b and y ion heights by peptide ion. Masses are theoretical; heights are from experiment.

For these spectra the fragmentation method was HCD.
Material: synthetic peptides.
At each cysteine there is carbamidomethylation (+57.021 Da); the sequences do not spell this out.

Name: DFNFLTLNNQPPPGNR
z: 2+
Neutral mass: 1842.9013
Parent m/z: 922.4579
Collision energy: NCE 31
Product m/z       Abund  assignment
===================================
    175.119        52.6          y1
    263.103         9.7          b2
    346.183         0.6          y3
    377.146        33.2          b3
    440.225         2.5        y8++
    443.236        20.9          y4
    497.247         3.9        y9++
    524.214        18.5          b4
    540.289        29.9          y5
    604.313         2.4       y11++
    637.298         4.0          b5
    637.342       100.0          y6
    660.855         0.5       y12++
    738.346         1.7          b6
    765.400        11.0          y7
    791.410         1.1       y14++
    879.443         6.8          y8
    965.473         1.8          b8
    993.486        16.8          y9
   1079.516         1.7          b9
   1106.570        16.9         y10
   1207.618        26.0         y11
   1320.702        12.7         y12
   1669.797         0.4         b15
$$$$

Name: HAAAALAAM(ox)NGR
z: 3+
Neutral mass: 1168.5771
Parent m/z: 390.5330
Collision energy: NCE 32
Product m/z       Abund  assignment
===================================
    175.119        33.4          y1
    209.103        26.7          b2
    232.140         7.8          y2
    247.113        12.2        y4++
    268.153         5.1        b6++
    280.140        10.7          b3
    282.632        11.0        y5++
    303.672         2.8        b7++
    318.150         8.8        y6++
    346.183        32.0          y3
    351.178        28.1          b4
    374.692         0.7        y7++
    422.215       100.0          b5
    445.729         2.4        y9++
    493.219        49.3          y4
    498.240         1.0       b11++
    535.299        76.9          b6
    564.256        61.1          y5
    606.336        30.8          b7
    635.293        44.6          y6
    677.373        13.1          b8
    748.377         8.5          y7
$$$$

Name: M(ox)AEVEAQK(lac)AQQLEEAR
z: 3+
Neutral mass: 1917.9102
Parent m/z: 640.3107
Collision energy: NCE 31
Product m/z       Abund  assignment
===================================
    175.119       100.0          y1
    188.103         2.4        y3++
    219.080        18.7          b2
    246.156        40.1          y2
    348.122         7.2          b3
    375.199        16.8          y3
    447.191        21.6          b4
    488.226        13.5        b8++
    504.241        13.6          y4
    523.745         7.2        b9++
    576.233         5.3          b5
    587.774         2.3       b10++
    617.325        22.8          y5
    647.271        11.1          b6
    672.349         3.0       y11++
    708.345         5.2       b12++
    745.384        14.3          y6
    775.329        20.4          b7
    850.926         0.4       y14++
    873.442        18.6          y7
    886.445         0.4       y15++
    944.480        23.3          y8
    975.445         2.9          b8
   1046.482         1.0          b9
   1144.596         5.4          y9
   1415.683         3.4         b12
$$$$

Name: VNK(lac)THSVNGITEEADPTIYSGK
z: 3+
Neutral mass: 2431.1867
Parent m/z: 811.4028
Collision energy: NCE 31
Product m/z       Abund  assignment
===================================
    147.113        20.8          y1
    204.134         5.6          y2
    214.119         6.6          b2
    258.145        69.0        b4++
    284.160         2.0        y5++
    291.166        27.2          y3
    383.211        12.4        y7++
    414.235         4.1          b3
    454.230        44.1          y4
    476.243        10.3        y9++
    505.257        32.5        b9++
    515.282         2.4          b4
    567.314         9.9          y5
    612.323        20.7       b11++
    668.361        25.3          y6
    676.844         3.0       b12++
    712.351         4.8       y13++
    739.373        26.3          b6
    741.365         7.8       b13++
    765.414       100.0          y7
    838.442        12.4          b7
    880.441        28.6          y8
    951.478        41.2          y9
    952.485        24.1          b8
   1009.506        45.6          b9
   1080.521        21.5         y10
   1122.590        26.5         b10
   1209.563        19.5         y11
   1223.638         8.6         b11
   1310.611        33.0         y12
   1352.680         4.5         b12
   1481.723         4.2         b13
   1667.787         1.1         b15
$$$$